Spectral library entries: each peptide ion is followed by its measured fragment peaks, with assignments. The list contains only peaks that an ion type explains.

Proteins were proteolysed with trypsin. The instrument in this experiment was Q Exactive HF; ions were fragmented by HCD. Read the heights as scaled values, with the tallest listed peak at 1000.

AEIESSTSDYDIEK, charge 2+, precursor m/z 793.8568
BEGIN PEAKS
173.092 (394) a(2)
201.087 (1000) b(2)
215.139 (269) internal EI-CO
243.134 (346) internal EI
258.145 (68) y(2)-H2O
276.156 (83) y(2)
314.171 (279) b(3)
443.214 (73) b(4)
504.269 (73) y(4)
782.353 (76) y(6)
869.386 (133) y(7)
970.435 (117) y(8)
1057.466 (278) y(9)
1144.498 (467) y(10)
1273.544 (146) y(11)
END PEAKS
Reliability: 99%